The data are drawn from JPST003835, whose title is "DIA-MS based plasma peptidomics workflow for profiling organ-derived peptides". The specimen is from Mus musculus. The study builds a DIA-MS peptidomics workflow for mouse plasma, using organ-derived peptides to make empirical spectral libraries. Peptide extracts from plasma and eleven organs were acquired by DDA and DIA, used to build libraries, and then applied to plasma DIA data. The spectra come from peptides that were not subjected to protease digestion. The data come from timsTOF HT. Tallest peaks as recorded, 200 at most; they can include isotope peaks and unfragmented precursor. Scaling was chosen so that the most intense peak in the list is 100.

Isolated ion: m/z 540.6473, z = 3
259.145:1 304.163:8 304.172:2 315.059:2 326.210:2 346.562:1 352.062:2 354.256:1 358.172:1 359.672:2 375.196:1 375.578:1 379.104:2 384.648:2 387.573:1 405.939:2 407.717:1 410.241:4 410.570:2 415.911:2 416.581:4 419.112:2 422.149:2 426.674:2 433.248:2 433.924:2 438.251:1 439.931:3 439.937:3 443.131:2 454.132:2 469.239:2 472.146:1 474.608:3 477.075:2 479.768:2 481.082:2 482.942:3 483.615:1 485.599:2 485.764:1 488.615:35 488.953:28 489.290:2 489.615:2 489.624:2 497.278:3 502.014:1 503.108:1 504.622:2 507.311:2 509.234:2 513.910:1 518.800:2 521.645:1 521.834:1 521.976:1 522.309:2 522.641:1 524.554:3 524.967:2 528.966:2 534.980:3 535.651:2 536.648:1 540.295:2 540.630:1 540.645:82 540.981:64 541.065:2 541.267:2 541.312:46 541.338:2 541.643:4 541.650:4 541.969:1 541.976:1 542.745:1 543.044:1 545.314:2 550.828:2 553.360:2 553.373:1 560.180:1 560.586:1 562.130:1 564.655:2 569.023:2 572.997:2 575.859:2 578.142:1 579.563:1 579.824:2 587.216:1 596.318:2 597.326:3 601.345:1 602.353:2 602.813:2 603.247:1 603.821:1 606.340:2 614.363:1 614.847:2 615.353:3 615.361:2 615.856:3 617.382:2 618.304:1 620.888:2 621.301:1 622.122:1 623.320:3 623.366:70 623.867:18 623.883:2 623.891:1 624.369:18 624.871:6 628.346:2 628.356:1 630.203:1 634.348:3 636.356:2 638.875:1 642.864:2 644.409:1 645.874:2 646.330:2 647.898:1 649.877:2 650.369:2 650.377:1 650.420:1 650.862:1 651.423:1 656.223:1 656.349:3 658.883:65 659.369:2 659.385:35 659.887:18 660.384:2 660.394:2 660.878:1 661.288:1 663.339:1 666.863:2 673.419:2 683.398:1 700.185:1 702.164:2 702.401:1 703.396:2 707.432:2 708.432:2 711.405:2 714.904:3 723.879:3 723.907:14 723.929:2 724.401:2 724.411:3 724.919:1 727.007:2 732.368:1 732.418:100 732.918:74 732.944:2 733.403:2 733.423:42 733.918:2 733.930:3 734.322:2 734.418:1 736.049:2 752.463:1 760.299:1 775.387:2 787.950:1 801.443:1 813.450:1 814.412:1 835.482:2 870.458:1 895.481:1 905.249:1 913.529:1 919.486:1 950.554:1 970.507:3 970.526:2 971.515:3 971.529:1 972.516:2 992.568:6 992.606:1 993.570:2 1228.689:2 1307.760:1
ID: GVFAPRPSTGPHKLR
Probability correct: 99%
Elemental formula: C73H118N24O18; Calculated monoisotopic mass: 1618.9056 Da; Error: +8.9 ppm; Bonds covered: 9 of 14; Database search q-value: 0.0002; Protein match: Small ribosomal subunit protein eS4 (Rps4x, P62702); Organism: Mus musculus; Precursor neutral mass: 1618.920 Da; Order not shown by the fragments: G1-V2, P5-R6, P7-T9, L14-R15
Fragment matches:
- b3, 304.163
- b4, 375.196
- b10^2, 485.764
- y13^3, 488.615
- y13^3 13C, 488.953
- y13^3 13C2, 489.290
- y13^3 13C3, 489.624
- precursor^3, 540.645
- precursor^3 13C, 540.981
- precursor^3 13C2, 541.312
- precursor^3 13C3, 541.643
- precursor^3 13C3, 541.650
- y4, 553.360
- internal PRPSTG, 596.318
- b12^2, 602.813
- y11-H2O^2, 614.363
- y11-NH3^2, 614.847
- y11^2, 623.366
- y11^2 13C, 623.867
- y11^2 13C2, 624.369
- y11^2 13C3, 624.871
- b6, 628.346
- y12-H2O^2, 649.877
- y12-NH3^2, 650.369
- y12-H2O^2 13C, 650.377
- y5, 650.420
- y5 13C, 651.423
- y12^2, 658.883
- y12^2 13C, 659.385
- y12^2 13C2, 659.887
- y12^2 13C3, 660.384
- y12^2 13C3, 660.394
- b13^2, 666.863
- y6, 707.432
- y6 13C, 708.432
- b14-NH3^2, 714.904
- y13-NH3^2, 723.907
- y13-NH3^2 13C, 724.411
- y13-NH3^2 13C2, 724.919
- y13^2, 732.418
- y13^2 13C, 732.918
- y13^2 13C2, 733.423
- y13^2 13C3, 733.930
- b9-H2O, 895.481
- b10, 970.507
- b10 13C, 971.515
- b10 13C2, 972.516
- y9, 992.568
- y9 13C, 993.570
- y11-NH3, 1228.689